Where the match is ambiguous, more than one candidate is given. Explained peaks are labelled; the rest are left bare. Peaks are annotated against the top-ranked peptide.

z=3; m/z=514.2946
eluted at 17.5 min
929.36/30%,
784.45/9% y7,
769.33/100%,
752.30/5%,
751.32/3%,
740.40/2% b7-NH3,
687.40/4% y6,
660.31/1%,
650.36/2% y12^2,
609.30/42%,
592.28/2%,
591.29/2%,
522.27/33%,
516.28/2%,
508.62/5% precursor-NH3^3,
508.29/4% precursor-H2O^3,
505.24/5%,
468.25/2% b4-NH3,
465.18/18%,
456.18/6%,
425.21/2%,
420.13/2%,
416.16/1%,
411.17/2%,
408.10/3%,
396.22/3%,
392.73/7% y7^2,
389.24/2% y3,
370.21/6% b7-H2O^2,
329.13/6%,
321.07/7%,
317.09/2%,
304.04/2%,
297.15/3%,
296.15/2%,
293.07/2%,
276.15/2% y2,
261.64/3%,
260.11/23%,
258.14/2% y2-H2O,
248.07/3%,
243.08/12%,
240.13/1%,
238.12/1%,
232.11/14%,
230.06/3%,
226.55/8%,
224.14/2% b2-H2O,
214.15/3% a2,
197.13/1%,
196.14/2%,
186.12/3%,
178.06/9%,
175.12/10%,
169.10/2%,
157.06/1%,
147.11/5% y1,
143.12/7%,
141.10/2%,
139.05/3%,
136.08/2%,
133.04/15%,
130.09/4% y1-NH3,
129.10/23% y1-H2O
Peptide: QLKDSGKPAQVIEK
Probability: 0.90
Mods: none; Molecular formula: C67H117N19O22; Intensity explained: 17%; Bonds covered: 6 of 13; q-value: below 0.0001; Protein match: Elongation factor Ts (tsf, H9UB54); Location: 129-142; Protein's organism: Fervidobacterium pennivorans; Observed mass: 1539.862 Da; Termini: one end was not made by the enzyme; Order taken from the database: Q1-L2, K3-K7, A9-V11

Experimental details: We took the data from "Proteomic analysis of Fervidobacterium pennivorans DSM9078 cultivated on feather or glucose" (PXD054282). Sample species: Fervidobacterium pennivorans DSM 9078. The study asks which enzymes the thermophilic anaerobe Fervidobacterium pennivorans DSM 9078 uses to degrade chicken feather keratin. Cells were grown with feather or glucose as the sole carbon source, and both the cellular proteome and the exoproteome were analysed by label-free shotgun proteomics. Proteins were extracted by bead-beating, briefly run into SDS-PAGE as a single band, alkylated and digested with trypsin. Peptides were analysed on an Orbitrap Exploris 480 in data-dependent mode and quantified by spectral counting. The sample: strain: DSM 9078; genome: CP003260. The digest was prepared with trypsin. Instrument of acquisition: Orbitrap Exploris 480.